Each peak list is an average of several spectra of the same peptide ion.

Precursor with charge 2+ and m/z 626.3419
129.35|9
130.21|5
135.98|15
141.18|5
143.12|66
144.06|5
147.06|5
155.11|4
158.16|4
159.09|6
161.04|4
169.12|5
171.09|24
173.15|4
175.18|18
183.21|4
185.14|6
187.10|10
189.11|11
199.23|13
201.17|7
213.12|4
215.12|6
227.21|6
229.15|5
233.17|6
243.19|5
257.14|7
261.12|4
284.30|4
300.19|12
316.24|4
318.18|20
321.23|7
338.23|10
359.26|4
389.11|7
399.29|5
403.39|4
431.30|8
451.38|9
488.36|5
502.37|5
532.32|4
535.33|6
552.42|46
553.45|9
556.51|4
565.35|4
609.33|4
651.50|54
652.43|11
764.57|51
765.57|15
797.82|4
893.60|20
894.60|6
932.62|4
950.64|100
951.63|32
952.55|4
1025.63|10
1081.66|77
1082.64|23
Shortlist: {"AVMGELVTIYR": "99%"}
Formula: C56H94N14O16S
Calculated monoisotopic mass: 1250.6693 Da
Intensity explained: 72%
Bonds covered: 9 of 10
Order taken from the database: A1-V2
Annotation: imm(Y) = 135.98; a2 = 143.12; y1-NH3 = 158.16; b2 = 171.09; y1 = 175.18; b3-H2O = 284.30; y2-NH3 = 321.23; y2 = 338.23; b4 = 359.26; y3 = 451.38; b5 = 488.36; y4-NH3 = 535.33; y4 = 552.42; y4 13C = 553.45; y5 = 651.50; y5 13C = 652.43; y6 = 764.57; y6 13C = 765.57; y7 = 893.60; y7 13C = 894.60; y8-H2O = 932.62; y8 = 950.64; y8 13C = 951.63; y9 = 1081.66; y9 13C = 1082.64

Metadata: Material from Zea mays was analysed. Fragmentation: HCD. Fragments were measured at unit resolution, so match them within 0.5 m/z.